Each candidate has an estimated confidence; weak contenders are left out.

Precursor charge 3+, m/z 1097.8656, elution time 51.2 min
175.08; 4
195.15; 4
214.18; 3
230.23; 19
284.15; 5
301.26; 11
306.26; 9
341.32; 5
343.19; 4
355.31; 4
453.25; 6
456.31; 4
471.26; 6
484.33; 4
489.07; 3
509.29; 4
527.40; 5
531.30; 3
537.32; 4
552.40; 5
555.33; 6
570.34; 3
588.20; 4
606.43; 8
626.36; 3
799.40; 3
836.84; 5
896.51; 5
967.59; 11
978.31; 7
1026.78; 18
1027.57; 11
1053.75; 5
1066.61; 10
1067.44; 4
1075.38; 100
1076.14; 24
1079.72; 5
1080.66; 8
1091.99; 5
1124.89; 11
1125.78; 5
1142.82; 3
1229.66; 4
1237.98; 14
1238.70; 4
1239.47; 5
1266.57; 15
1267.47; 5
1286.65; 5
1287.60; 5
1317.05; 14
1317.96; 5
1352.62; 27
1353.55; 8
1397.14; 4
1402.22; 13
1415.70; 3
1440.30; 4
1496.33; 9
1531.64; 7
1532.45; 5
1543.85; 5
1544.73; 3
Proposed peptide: TQASTVATGPEVPPPWKQ(deam)EGYVASSSEAEMR [85%]
Mods: deamidation on Q18
Molecular formula: C142H219N37O51S
Mass error: +10.6 ppm
Intensity explained: 60%
Backbone bonds with an ion: 17 of 30
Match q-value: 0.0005
Protein match: Titin (TTN, Q8WZ42)
Residues the ladder does not order: T1-Q2, S4-T5, P10-E11, P14-Q18, A23-E29
Explained peaks:
175.08; 4 "y1"
195.15; 4 "unassigned"
214.18; 3 "unassigned"
230.23; 19 "b2"
284.15; 5 "b3-NH3"
301.26; 11 "b3"
306.26; 9 "y2"
341.32; 5 "unassigned"
343.19; 4 "unassigned"
355.31; 4 "unassigned"
453.25; 6 "unassigned"
456.31; 4 "unassigned"
471.26; 6 "b5-H2O"
484.33; 4 "y9++"
489.07; 3 "unassigned"
509.29; 4 "unassigned"
527.40; 5 "unassigned"
531.30; 3 "unassigned"
537.32; 4 "unassigned"
552.40; 5 "unassigned"
555.33; 6 "unassigned"
570.34; 3 "b6-H2O"
588.20; 4 "unassigned"
606.43; 8 "unassigned"
626.36; 3 "unassigned"
799.40; 3 "b9-H2O"
836.84; 5 "unassigned"
896.51; 5 "unassigned"
967.59; 11 "y9"
978.31; 7 "unassigned"
1026.78; 18 "y18++"
1027.57; 11 "unassigned"
1053.75; 5 "unassigned"
1066.61; 10 "y10"
1067.44; 4 "y10 iso1"
1075.38; 100 "y19++"
1076.14; 24 "unassigned"
1079.72; 5 "unassigned"
1080.66; 8 "unassigned"
1091.99; 5 "unassigned"
1124.89; 11 "y20++"
1125.78; 5 "unassigned"
1142.82; 3 "unassigned"
1229.66; 4 "y11"
1237.98; 14 "y22++"
1238.70; 4 "unassigned"
1239.47; 5 "unassigned"
1266.57; 15 "y23++"
1267.47; 5 "unassigned"
1286.65; 5 "y12"
1287.60; 5 "unassigned"
1317.05; 14 "y24++"
1317.96; 5 "unassigned"
1352.62; 27 "y25++"
1353.55; 8 "unassigned"
1397.14; 4 "unassigned"
1402.22; 13 "y26++"
1415.70; 3 "y13"
1440.30; 4 "unassigned"
1496.33; 9 "y28++"
1531.64; 7 "unassigned"
1532.45; 5 "unassigned"
1543.85; 5 "unassigned"
1544.73; 3 "unassigned"

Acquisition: Organism(s): Homo sapiens. Sample details: material: skeletal muscle biopsy; clinical group: healthy (no neuromuscular disorder); extract: whole tissue protein lysate, tryptic digest. Cleavage enzyme: trypsin. The mass spectrometer used was Orbitrap Fusion Lumos, with HCD as the fragmentation method. Low-resolution MS/MS; allow 0.5 m/z on fragment masses.